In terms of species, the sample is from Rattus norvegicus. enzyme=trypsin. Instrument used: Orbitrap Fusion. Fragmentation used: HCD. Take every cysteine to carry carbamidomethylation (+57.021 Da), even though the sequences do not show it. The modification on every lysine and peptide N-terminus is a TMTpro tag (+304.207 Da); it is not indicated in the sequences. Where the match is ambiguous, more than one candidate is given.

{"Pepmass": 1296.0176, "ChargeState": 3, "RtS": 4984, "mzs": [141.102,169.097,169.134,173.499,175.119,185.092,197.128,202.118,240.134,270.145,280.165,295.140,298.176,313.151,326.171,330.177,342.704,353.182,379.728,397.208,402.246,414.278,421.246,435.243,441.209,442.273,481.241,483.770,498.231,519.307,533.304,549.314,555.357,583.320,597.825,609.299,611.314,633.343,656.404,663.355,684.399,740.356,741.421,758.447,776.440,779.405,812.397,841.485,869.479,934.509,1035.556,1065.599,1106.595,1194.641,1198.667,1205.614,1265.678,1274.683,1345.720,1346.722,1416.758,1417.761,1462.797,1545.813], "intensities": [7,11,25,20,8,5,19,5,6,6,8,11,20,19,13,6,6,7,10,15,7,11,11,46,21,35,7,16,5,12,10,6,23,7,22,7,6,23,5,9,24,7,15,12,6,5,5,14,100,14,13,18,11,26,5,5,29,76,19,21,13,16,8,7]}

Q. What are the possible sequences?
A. HLEGQPVEAPVTPAPSQQGLEAAPAATGTLNFGGIR - almost certain

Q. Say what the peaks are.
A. y1+ at 175.119 | y4+ at 402.246 | y5+ at 549.314 | y6+ at 663.355 | y7+ at 776.440 | y9+ at 934.509 | y10+ at 1035.556 | y11+ at 1106.595 | y13+ at 1274.683 | y14+ at 1345.720 | y15+ at 1416.758 | y16+ at 1545.813 | b1+ at 442.273 | b2+ at 555.357 | b3+ at 684.399 | b3++ at 342.704 | b4+ at 741.421 | b5+ at 869.479 | b5++ at 435.243 | b6++ at 483.770 | b7+ at 1065.599 | b7++ at 533.304 | b8+ at 1194.641 | b8++ at 597.825 | b9+ at 1265.678 | b9++ at 633.343 | a1+ at 414.278 | a3+ at 656.404 | a5+ at 841.485 | int AP-CO at 141.102 | int AP at 169.097 | int PV-CO at 169.134 | int PS at 185.092 | int PV at 197.128 | int AAP at 240.134 | int TPA at 270.145 | int PVT-H2O at 280.165 | int PSQ-H2O at 295.140 | int PVT at 298.176 | int PSQ at 313.151 | int PVE at 326.171 | int PAPS at 353.182 | int PVEA at 397.208 | int PSQQ at 441.209 | int PAPSQ at 481.241 | int PSQQG at 498.231 | int PAPSQQ at 609.299 | int PSQQGL at 611.314 | y14+ M+1 at 1346.722 | y15+ M+1 at 1417.761

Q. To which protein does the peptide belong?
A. V-type proton ATPase subunit a (Atp6v0a1, A0ABK0LQM6), residues 668 to 703.

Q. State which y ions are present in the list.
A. y1, y4, y5, y6, y7, y9, y10, y11, y13, y14, y15 and y16.

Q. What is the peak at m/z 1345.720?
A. The peak at m/z 1345.720 belongs to y14+, i.e. the last 14 residues (APAATGTLNFGGIR), charge 1+.

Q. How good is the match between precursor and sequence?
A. From the calculated m/z, 1296.0188, an error of -0.9 ppm follows.